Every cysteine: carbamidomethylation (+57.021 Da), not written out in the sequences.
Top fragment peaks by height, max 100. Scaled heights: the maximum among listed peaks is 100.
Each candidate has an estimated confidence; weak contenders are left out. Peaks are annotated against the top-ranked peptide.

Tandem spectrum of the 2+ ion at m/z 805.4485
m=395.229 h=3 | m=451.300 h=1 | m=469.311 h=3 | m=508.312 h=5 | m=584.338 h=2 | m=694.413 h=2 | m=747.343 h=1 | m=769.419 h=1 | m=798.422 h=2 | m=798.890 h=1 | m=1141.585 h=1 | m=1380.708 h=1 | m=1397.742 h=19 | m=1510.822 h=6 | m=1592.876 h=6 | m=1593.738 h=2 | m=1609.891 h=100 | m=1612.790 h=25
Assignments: 395.229 y3, 508.312 y4, 694.413 y6, 1141.585 y10, 1397.742 y12, 1510.822 y13, 469.311 b4, 584.338 b5, 769.419 b7, 1380.708 y12-17, 451.300 b4-18, 1609.891 parent
Candidate: VLKQDGQFSVLFTK
Match confidence: 0.99
Mods: none | Theoretical neutral mass: 1608.8875 Da | Mass error: -3.2 ppm | Bond coverage: 8 of 13 | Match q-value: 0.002 | Source protein: Alpha-2-HS-glycoprotein (AHSG, P12763) | Position in protein: 118-131 | Taxon: Bos taurus | Precursor neutral mass: 1608.882 Da | Termini: one end was not made by the enzyme | Residues the ladder does not order: K3-Q4, G6-Q7, S9-V10, F12-K14

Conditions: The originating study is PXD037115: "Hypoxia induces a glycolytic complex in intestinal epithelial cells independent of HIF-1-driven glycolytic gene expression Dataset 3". The material is from Homo sapiens. Peptides were produced with trypsin as the protease. Analysis was carried out on Q Exactive. Peaks come from MaxQuant's processed lists, in which most multiply charged fragments are given as 1+.